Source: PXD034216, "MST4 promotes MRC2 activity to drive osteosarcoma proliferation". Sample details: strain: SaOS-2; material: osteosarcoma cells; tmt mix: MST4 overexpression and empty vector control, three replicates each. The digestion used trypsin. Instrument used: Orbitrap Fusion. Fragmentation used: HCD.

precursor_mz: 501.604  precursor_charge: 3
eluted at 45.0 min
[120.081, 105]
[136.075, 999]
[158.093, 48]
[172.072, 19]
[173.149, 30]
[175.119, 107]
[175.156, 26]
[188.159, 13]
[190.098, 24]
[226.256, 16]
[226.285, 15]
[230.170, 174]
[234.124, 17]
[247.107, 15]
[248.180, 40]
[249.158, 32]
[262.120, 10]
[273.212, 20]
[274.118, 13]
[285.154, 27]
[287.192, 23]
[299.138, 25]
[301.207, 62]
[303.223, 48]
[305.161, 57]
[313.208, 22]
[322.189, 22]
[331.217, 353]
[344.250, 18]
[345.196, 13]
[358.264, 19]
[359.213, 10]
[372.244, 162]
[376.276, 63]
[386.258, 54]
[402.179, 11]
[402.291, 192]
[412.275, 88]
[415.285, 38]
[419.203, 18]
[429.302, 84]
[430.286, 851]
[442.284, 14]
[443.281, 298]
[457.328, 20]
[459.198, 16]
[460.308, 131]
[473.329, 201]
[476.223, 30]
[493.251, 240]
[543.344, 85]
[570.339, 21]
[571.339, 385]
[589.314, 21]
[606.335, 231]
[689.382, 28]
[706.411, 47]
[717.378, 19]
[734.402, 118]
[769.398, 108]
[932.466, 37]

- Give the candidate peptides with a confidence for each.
  (+229.16)-AAAQYYLGNFR
ID confidence: near certain

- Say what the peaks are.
  120.081 = imm. F; 136.075 = imm. Y; 158.093 = y1-NH3; 172.072 = internal GN; 175.119 = y1; 230.170 = tag ion; 234.124 = internal NF-CO; 262.120 = internal NF; 273.212 = a1; 285.154 = internal LGN; 301.207 = b1; 305.161 = y2-NH3; 322.189 = y2; 344.250 = a2; 372.244 = b2; 415.285 = a3; 419.203 = y3-NH3; 443.281 = b3; 476.223 = y4-NH3; 493.251 = y4; 543.344 = a4; 571.339 = b4; 589.314 = y5-NH3; 606.335 = y5; 706.411 = a5; 717.378 = b5-NH3; 734.402 = b5; 769.398 = y6; 932.466 = y7

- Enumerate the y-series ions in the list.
  y1, y2, y4, y5, y6 and y7.

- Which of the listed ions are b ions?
  b1, b2, b3, b4 and b5.